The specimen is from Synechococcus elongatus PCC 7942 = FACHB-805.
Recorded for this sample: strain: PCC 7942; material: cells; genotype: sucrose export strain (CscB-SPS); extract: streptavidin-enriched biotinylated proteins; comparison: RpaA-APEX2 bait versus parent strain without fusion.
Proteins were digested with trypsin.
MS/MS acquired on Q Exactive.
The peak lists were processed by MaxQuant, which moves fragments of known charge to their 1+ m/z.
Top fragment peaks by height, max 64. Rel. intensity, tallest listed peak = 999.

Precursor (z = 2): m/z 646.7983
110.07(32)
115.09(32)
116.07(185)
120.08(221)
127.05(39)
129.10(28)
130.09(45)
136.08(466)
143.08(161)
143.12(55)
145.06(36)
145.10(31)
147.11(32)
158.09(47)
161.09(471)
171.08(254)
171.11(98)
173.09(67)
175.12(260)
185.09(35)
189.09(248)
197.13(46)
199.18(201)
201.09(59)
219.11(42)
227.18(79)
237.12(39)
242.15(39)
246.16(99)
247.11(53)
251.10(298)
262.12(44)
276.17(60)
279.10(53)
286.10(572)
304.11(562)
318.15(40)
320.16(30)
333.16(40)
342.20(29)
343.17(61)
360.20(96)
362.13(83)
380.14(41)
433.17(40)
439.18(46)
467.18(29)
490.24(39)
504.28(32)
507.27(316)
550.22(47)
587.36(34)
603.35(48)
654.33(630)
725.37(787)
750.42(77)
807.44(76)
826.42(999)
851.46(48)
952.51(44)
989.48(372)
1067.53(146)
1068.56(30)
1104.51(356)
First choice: TSDYTAFFNAR, confident, 99%
Mods: none
Precursor mass error: -1.0 ppm
Intensity explained: 79%
Backbone bonds with an ion: 9 of 10
Observed mass: 1291.582 Da
Explained peaks: 120.08 (imm(F)), 136.08 (imm(Y)), 145.10 (internal TA-28), 158.09 (y1-17), 161.09 (a2), 171.08 (b2-18), 173.09 (internal TA), 175.12 (y1), 189.09 (b2), 219.11 (internal AF), 246.16 (y2), 251.10 (internal DY-28), 262.12 (internal FN), 279.10 (internal DY), 286.10 (b3-18), 304.11 (b3), 320.16 (internal TAF), 333.16 (internal FNA), 343.17 (y3-17), 360.20 (y3), 362.13 (internal DYT-18), 380.14 (internal DYT), 439.18 (a4), 467.18 (b4), 490.24 (y4-17), 507.27 (y4), 654.33 (y5), 725.37 (y6), 826.42 (y7), 989.48 (y8), 1104.51 (y9)